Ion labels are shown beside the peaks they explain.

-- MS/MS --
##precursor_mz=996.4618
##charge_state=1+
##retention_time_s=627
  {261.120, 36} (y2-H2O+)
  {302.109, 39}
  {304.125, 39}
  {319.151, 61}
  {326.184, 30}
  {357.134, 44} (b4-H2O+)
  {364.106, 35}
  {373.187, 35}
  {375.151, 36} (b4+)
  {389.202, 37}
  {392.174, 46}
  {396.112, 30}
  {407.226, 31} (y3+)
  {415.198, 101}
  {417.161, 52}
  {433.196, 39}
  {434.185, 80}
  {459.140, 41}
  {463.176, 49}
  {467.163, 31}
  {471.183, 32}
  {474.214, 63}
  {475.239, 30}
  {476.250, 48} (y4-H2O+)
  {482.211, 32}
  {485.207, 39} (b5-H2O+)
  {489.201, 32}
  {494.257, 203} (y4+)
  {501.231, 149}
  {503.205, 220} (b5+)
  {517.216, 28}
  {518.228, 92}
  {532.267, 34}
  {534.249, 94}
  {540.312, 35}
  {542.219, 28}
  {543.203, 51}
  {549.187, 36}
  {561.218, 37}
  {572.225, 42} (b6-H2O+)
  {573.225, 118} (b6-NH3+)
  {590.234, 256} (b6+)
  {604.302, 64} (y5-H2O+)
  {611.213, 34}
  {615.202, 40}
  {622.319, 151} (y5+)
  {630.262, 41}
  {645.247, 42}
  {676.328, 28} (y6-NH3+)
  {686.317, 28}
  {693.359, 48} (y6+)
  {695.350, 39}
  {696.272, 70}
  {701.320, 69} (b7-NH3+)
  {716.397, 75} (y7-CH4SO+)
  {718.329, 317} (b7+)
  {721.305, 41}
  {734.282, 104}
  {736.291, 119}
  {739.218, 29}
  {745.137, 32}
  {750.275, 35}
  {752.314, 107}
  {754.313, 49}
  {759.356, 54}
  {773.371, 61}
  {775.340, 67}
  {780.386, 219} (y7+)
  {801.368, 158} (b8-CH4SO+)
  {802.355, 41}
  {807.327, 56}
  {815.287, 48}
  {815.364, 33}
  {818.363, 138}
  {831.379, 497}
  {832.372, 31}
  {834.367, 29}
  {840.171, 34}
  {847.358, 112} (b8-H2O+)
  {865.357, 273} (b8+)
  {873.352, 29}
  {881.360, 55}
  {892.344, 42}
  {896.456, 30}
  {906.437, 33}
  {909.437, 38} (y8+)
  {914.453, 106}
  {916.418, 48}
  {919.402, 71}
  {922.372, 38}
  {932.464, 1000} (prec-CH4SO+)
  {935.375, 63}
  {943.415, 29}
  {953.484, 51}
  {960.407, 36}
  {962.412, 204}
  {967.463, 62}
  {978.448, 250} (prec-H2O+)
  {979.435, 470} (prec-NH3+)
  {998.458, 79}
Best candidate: SESAQSKM[+15.9949]L (very high, 99%)
Molecular formula: C39H69N11O17S | Monoisotopic mass: 995.4594 Da | Explained intensity: 50% | Bond coverage: 8 of 8 | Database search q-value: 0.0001 | Measured neutral mass: 995.455 Da | Residues the ladder does not order: none

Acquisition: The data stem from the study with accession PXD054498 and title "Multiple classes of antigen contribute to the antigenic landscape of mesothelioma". This one is from Homo sapiens. The sample: material: pleural effusion cells; clinical group: epithelioid malignant pleural mesothelioma; extract: HLA class I peptides (W6/32 immunoprecipitation). Digestion enzyme: none used. MS instrument: Bruker Daltonics timsTOF series.